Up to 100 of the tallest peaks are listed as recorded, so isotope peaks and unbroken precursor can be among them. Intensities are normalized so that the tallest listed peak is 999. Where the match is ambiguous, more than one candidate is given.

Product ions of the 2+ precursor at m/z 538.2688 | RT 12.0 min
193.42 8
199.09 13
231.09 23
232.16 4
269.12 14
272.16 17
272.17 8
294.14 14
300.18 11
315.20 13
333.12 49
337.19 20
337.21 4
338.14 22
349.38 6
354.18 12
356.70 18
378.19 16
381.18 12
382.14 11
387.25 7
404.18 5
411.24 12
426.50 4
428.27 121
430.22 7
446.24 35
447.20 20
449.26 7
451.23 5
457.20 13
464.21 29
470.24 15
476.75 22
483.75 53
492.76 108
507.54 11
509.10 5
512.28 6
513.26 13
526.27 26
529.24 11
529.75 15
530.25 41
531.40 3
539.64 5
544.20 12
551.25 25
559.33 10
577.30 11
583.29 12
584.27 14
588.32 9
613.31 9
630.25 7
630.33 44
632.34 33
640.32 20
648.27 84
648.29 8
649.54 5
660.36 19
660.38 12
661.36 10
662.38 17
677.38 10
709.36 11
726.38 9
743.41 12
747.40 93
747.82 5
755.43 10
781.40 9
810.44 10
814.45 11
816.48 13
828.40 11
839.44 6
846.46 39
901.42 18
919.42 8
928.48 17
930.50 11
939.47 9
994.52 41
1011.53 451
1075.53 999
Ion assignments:
* 428.27 = y(3) +PRR
* 630.33 = y(5) +SD
* 743.41 = y(6) +L
* 814.45 = y(7) +A
* 928.48 = y(8) +N
* 333.12 = b(3) +M(+15.99)NA
* 648.27 = b(6) +LSD
* 901.42 = b(8) +PR
* 411.24 = y(3)-NH3
* 526.27 = y(4)-NH3
* 613.31 = y(5)-NH3
* 726.38 = y(6)-NH3
* 269.12 = b(3)-CH4SO
* 630.25 = b(6)-H2O
* 529.75 = precursor-NH3²⁺
* 1075.53 = precursor
Match: M(+15.99)NALSDPRR, probability 0.90
Modifications: oxidation on M1
Formula: C42H74N16O15S
Calculated monoisotopic mass: 1074.5240 Da
Precursor mass error: -0.9 ppm
Matched intensity: 47%
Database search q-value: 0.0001
Protein: RagB/SusD domain protein (Fjoh_0404, A5FMX2)
Position in protein: 289-297
Taxon: Flavobacterium johnsoniae
Measured neutral mass: 1074.523 Da
Order not shown by the fragments: S5-D6, P7-R8

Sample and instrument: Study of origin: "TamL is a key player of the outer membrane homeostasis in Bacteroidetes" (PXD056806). Sample organism: Flavobacterium johnsoniae. Sample conditions: medium: CYE medium. Cleaved with trypsin. Instrument used: timsTOF Pro.